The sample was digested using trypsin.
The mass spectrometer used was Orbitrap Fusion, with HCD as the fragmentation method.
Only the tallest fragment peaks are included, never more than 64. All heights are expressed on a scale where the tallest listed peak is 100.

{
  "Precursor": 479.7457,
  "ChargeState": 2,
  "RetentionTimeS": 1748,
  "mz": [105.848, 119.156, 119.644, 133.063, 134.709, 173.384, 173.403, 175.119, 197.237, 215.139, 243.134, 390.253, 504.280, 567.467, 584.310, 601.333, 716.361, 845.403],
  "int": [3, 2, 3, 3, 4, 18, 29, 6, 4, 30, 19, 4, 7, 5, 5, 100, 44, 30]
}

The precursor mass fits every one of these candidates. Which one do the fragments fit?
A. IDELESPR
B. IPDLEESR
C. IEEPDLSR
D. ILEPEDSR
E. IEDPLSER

Option E. Matched fragment ions of the b and y series: 3 for A, 2 for B, 4 for C, 2 for D and 6 for E.

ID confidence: 0.99
Fragment annotation: [(175.119, "y1"), (215.139, "a2"), (243.134, "b2"), (504.280, "y4"), (584.310, "y5-NH3"), (601.333, "y5"), (716.361, "y6"), (845.403, "y7")]